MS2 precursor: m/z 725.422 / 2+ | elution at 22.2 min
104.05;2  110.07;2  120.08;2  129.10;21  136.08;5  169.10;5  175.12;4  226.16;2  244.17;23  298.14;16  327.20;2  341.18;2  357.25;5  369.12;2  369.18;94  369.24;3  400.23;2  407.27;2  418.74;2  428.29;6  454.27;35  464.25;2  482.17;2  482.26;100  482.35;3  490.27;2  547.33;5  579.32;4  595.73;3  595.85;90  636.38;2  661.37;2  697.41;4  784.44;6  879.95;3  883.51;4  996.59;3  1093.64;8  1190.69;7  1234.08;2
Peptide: KMPPLVSPTGGPLR 99%
Modifications: none
Theoretical neutral mass: 1448.8174 Da
Share of listed intensity explained: 28%
From protein: DUF1499 domain-containing protein (C3Y92_16790, A0A4V0YR73)
Position in protein: 43-56
Precursor neutral mass: 1448.829 Da
Order taken from the database: P8-L13
Matched peaks: Imm-M 104.05, y1 175.12, PPLV internal 407.27, y11²⁺ 547.33, y12²⁺ 595.85, y13²⁺ 661.37, y7 697.41, y8 784.44, y9 883.51, y10 996.59, y11 1093.64, y12 1190.69

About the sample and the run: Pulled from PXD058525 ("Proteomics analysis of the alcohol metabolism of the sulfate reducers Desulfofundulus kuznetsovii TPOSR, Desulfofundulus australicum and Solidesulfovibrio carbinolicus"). Recorded for this sample: material: cells; genotype: wild type; treatment: electron donor: ethanol; dose: 20 mM; medium: sulfate basal medium with cobalt and vitamin B12; time: mid-exponential phase. The proteins underwent trypsin digestion. Instrument: Orbitrap Exploris 480 (fragmentation by HCD).